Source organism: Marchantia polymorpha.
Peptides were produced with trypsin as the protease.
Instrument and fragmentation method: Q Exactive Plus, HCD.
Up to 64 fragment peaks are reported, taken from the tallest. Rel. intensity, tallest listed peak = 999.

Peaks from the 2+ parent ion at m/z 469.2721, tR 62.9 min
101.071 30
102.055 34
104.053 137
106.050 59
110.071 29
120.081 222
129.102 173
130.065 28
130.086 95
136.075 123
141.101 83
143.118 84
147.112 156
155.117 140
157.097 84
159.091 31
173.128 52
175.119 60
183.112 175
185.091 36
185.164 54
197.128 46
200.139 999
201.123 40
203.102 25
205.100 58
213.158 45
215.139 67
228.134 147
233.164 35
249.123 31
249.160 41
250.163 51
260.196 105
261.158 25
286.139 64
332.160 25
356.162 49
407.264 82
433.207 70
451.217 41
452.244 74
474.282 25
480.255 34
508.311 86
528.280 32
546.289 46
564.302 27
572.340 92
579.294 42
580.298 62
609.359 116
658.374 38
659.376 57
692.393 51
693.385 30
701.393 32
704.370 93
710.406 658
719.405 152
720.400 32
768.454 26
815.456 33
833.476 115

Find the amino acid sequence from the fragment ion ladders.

From precursor m/z 469.2721 and charge 2+, the neutral mass comes to 936.530 Da.

y series, reading in from the C-terminus, initial value water plus a proton (19.018):
y1 147.112: +128.094 = K
y2 260.196: +113.084 = L/I
y3 407.264: +147.068 = F
y4 508.311: +101.047 = T
y5 609.359: +101.048 = T
y6 710.406: +101.047 = T
Spacing between the final y ion and MH+: 227.13 = a gap, perhaps A + R, or L/I + N, or Q + V

These singly charged ions give only part of the sequence: <227.13>TTTFLK. L stands for leucine or isoleucine, which have the same mass.

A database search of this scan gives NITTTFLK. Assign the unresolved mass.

NI accounts for the 227.13 gap (calc. 227.127).
Whole peptide: calculated 936.528 Da, measured 936.530.

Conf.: 99%
Peak labels:
mz,ion
120.081,Imm-F
129.102,y1-H2O
130.086,y1-NH3
147.112,y1
185.091,int TT-H2O
197.128,int IT-H2O
200.139,a2
203.102,int TT
215.139,int IT
228.134,b2
233.164,int FL-CO
249.123,int TF
260.196,y2
261.158,int FL
407.264,y3
451.217,int TTTF
508.311,y4
609.359,y5
692.393,y6-H2O
693.385,y6-NH3
710.406,y6